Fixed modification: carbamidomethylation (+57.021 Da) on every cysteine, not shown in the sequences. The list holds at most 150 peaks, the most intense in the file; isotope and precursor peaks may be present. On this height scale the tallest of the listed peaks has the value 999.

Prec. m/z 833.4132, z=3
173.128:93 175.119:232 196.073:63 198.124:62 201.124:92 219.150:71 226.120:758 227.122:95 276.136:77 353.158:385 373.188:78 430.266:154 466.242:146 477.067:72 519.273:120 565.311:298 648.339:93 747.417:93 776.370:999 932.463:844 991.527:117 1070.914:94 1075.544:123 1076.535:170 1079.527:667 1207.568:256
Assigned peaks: y7 at 776.370; y9 at 932.463; internal PQ at 226.120; y10 at 1079.527; b3 at 353.158; b5 at 565.311; y1 at 175.119; b4 at 466.242; y4 at 519.273; internal PQ M+1 at 227.122; internal VT-28 at 173.128; b6-18 at 648.339; b7-18 at 747.417; internal VT at 201.124; internal PQF at 373.188; internal QF at 276.136; internal PQ-28 at 198.124
Candidate: TNHLVTVEGGWPQFGVGAEICAR (very likely)
Modifications: only the fixed ones; Molecular formula: C110H168N32O33S; Theoretical neutral mass: 2497.2172 Da; Error: +0.2 ppm; Explained intensity: 82%; Protein: Pyruvate dehydrogenase E1 component subunit beta, mitochondrial (Pdhb, Q9D051); Position in protein: 286-308; Organism: Mus musculus; Measured neutral mass: 2497.218 Da; Order not fixed by the main ion series: T1-H3, T6-Q13, G15-V16, G17-E19, I20-A22

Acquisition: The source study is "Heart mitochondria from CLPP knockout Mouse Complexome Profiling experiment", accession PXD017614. Taxonomy: Mus musculus. Recorded for this sample: material: heart mitochondria; extract: digitonin, BN-PAGE gel slices. For digestion, trypsin was used. Tandem mass spectra were obtained on Q Exactive. The software merged each recognised isotope cluster into one peak at charge 1.